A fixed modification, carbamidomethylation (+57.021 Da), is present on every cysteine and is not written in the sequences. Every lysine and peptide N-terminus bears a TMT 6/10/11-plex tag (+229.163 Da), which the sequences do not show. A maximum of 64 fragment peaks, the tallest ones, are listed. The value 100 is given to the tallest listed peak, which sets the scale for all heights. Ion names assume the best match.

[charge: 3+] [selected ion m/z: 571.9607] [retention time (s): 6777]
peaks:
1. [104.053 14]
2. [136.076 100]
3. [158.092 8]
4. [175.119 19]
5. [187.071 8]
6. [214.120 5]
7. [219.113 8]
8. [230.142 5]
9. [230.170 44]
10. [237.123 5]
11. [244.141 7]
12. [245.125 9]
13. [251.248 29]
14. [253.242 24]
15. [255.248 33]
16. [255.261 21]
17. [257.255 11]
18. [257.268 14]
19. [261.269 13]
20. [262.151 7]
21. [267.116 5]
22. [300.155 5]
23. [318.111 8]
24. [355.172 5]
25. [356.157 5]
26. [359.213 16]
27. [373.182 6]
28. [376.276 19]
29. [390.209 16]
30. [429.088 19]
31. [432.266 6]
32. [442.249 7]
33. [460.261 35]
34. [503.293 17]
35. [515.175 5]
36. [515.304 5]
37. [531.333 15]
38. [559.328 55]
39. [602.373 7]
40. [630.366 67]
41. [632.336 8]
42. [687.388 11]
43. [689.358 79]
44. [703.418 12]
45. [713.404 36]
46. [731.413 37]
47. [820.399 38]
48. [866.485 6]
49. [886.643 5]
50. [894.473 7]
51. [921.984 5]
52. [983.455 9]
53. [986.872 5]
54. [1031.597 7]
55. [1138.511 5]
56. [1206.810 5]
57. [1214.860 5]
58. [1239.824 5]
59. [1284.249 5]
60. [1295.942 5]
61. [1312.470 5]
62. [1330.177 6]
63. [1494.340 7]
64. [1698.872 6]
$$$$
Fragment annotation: 104.053 imm. M, 136.076 imm. Y, 158.092 y1-NH3, 175.119 y1, 187.071 int GE, 230.170 intact tag, 244.141 y2-H2O, 245.125 y2-NH3, 262.151 y2, 300.155 int GEI, 318.111 int MGE, 359.213 b1, 373.182 y3-NH3, 390.209 y3, 432.266 a2, 442.249 b2-H2O, 460.261 b2, 503.293 y4, 531.333 a3, 559.328 b3, 602.373 a4, 630.366 b4, 632.336 y5, 689.358 y6, 703.418 a5, 713.404 b5-H2O, 731.413 b5, 820.399 y7, 866.485 a6, 894.473 b6, 983.455 y8, 1138.511 y10-NH3
Proposed sequence: ETVATYMGEIQSR
Assignment confidence: 99%
Not ruled out: -
Modifications: only the fixed ones; Elemental formula: C70[13C]4H121N18[15N]O25S; Theoretical neutral mass: 1712.8606 Da; Precursor error: -0.2 ppm; Matched intensity: 70%; Bond coverage: 12 of 12; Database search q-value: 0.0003; Protein's organism: Cyprinodon variegatus; Neutral mass: 1712.860 Da; Residues whose order the peaks leave open: none

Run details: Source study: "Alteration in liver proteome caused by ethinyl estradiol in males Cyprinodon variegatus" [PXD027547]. The biological source of the sample is Cyprinodon variegatus. Recorded for this sample: run type: fraction series; material: liver; sex: male; TMT mix: 5 ethinyl estradiol 100 ng/L pools and 5 solvent control (DMSO) pools; time: 7 days exposure. Protease for the digest: trypsin. Source instrument: LTQ Orbitrap Elite.